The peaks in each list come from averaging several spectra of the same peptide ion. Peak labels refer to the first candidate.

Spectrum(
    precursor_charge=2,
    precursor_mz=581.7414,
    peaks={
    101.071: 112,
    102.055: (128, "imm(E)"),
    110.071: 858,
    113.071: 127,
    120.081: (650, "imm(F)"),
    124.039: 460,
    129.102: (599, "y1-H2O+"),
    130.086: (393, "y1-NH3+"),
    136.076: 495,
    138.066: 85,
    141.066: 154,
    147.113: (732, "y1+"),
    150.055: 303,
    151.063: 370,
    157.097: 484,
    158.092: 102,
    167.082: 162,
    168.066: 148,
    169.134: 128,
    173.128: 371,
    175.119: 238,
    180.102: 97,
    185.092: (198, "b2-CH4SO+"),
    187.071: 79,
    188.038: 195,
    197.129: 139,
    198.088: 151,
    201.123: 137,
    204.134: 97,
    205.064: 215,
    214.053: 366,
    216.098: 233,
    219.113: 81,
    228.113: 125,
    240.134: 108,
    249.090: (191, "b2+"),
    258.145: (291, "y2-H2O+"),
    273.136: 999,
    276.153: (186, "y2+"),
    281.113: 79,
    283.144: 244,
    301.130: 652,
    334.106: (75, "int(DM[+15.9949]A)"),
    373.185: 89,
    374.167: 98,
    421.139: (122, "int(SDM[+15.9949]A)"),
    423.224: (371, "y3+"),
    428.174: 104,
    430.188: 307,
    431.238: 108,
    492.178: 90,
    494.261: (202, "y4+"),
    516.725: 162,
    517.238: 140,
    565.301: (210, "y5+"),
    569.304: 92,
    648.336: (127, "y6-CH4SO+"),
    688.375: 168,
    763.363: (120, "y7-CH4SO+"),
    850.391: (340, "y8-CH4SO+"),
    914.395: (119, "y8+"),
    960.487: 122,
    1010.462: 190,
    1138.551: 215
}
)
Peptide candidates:
1. TM[+15.9949]SDM[+15.9949]AAFEK (confident, 99%)
Molecular formula: C47H75N11O19S2 | Backbone bonds with an ion: 6 of 9 | From protein: Cytochrome bo(3) ubiquinol oxidase subunit 2 (cyoA, P0ABJ1) | Position in protein: 244-253 | Organism: Escherichia coli

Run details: Sample source (organism): Escherichia coli. Dissociation method: HCD.